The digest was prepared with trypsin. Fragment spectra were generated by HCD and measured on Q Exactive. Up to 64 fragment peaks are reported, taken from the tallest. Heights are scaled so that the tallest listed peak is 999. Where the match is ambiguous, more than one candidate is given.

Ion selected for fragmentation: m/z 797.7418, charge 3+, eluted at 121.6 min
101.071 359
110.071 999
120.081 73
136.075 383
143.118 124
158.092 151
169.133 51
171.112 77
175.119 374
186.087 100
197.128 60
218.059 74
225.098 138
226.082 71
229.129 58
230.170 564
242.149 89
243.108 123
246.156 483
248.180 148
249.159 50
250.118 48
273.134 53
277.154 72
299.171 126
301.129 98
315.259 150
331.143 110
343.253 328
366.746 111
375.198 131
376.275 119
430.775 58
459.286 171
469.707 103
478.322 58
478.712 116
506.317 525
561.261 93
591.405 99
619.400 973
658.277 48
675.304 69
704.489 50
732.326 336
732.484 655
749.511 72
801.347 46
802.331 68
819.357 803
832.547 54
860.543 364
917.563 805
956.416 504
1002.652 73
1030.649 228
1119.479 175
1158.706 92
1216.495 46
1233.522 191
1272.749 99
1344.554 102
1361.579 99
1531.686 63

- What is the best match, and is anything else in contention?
  1. [TMT6plex]-LYLLQGIQNYHSGNGEEAR - 99%

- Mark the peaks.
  [(101.071, "Q immonium"), (110.071, "H immonium"), (136.075, "Y immonium"), (143.118, "internal GI-CO"), (158.092, "y1-NH3"), (171.112, "internal GI"), (175.119, "y1"), (186.087, "internal QG"), (225.098, "internal HS"), (229.129, "y2-NH3"), (230.170, "whole tag"), (242.149, "internal LQ"), (243.108, "internal QN"), (246.156, "y2"), (249.159, "internal YL-CO"), (273.134, "internal YH-CO"), (277.154, "internal YL"), (299.171, "internal LQG"), (301.129, "internal YH"), (315.259, "a1"), (343.253, "b1"), (375.198, "y3"), (469.707, "y9-H2O^2+"), (478.322, "a2"), (478.712, "y9^2+"), (506.317, "b2"), (561.261, "y5"), (591.405, "a3"), (619.400, "b3"), (658.277, "y6-NH3"), (675.304, "y6"), (704.489, "a4"), (732.326, "y7"), (732.484, "b4"), (801.347, "y8-H2O"), (802.331, "y8-NH3"), (819.357, "y8"), (832.547, "a5"), (860.543, "b5"), (917.563, "b6"), (956.416, "y9"), (1002.652, "a7"), (1030.649, "b7"), (1119.479, "y10"), (1158.706, "b8"), (1216.495, "y11-NH3"), (1233.522, "y11"), (1272.749, "b9"), (1344.554, "y12-NH3"), (1361.579, "y12"), (1531.686, "y14")]